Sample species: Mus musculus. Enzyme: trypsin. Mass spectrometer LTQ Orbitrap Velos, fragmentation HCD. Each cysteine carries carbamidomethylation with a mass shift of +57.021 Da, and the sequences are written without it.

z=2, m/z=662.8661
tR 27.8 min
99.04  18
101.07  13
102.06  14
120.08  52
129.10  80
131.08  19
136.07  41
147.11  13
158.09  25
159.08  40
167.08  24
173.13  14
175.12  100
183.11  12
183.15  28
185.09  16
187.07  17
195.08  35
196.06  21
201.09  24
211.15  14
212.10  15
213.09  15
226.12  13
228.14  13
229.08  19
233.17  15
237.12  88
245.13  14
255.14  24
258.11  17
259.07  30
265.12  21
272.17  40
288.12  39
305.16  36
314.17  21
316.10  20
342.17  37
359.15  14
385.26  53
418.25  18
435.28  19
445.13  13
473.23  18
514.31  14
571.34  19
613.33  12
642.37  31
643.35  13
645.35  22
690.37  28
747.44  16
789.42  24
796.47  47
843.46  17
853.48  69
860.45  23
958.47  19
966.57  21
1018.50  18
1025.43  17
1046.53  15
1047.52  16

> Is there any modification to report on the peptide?
Negative.

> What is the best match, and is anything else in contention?
1. SAEALGPGALVSPR	very strong, 99%

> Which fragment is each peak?
102.06  E immonium
131.08  a2
158.09  y1-NH3
159.08  b2
175.12  y1
212.10  GPG internal
226.12  PGA internal
255.14  y2-NH3
272.17  y2
288.12  b3
314.17  EAL internal
359.15  b4
418.25  y9-H2O++
796.47  y8
853.48  y9
966.57  y10

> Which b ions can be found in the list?
b2, b3 and b4.

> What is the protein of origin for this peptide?
Rho GTPase-activating protein 23 (Arhgap23, Q69ZH9), residues 361 to 374.

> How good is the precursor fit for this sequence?
Calc. m/z 662.8646, error +2.3 ppm.